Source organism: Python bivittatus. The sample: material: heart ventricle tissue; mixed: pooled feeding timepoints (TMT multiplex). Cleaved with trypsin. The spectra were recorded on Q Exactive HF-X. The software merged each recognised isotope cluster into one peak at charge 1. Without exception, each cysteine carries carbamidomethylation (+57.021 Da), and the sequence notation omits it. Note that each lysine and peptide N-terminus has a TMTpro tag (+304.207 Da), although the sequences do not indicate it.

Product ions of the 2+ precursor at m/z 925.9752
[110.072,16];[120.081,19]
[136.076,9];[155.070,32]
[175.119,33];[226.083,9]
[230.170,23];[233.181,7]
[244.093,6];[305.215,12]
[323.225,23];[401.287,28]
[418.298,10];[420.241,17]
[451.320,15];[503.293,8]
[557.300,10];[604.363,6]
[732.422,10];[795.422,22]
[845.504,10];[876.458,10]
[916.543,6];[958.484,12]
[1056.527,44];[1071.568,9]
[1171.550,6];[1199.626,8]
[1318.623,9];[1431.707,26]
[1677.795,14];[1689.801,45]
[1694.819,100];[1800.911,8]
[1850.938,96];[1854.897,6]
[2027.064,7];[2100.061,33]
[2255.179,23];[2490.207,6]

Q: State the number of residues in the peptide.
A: It has 11 residues.

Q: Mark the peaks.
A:
  120.081 imm F
  136.076 imm Y
  175.119 y1
  305.215 intact tag
  420.241 b1
  795.422 b4
  958.484 b5
  1056.527 y7
  1071.568 b6
  1171.550 y8
  1199.626 b7
  1318.623 y9
  1431.707 y10
  1850.938 p

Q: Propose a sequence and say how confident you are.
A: DIFDYIQWQYR (confident, 99%)